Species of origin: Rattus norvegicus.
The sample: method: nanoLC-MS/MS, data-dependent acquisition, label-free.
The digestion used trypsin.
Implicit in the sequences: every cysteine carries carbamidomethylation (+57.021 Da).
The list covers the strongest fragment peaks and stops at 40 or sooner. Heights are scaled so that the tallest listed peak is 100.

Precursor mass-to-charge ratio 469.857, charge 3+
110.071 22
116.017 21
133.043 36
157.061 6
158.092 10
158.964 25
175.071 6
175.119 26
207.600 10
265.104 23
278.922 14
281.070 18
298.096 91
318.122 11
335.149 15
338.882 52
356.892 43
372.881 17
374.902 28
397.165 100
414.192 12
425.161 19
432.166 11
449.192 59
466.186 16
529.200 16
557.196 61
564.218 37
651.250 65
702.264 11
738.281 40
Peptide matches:
  CHVCISSDNCR | 0.99
Modified residues: only the fixed ones | Elemental formula: C52H86N20O20S3 | Calculated monoisotopic mass: 1406.5489 Da | Intensity explained: 66% | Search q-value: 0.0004 | Protein match: Lymphocyte antigen 6 family member D (Ly6d, D3ZF96) | Residues: 23-33 | Species: Rattus norvegicus | Measured neutral mass: 1406.549 Da | Residues whose order the peaks leave open: C1-H2
Fragment ions: [(175.119, "y1+"), (335.149, "y2+"), (449.192, "y3+"), (564.218, "y4+"), (651.250, "y5+"), (738.281, "y6+"), (298.096, "b2+"), (397.165, "b3+"), (557.196, "b4+"), (158.092, "y1-NH3+"), (318.122, "y2-NH3+"), (432.166, "y3-NH3+"), (133.043, "a1+"), (529.200, "a4+"), (157.061, "int. SS-H2O"), (175.071, "int. SS"), (110.071, "Imm-H")]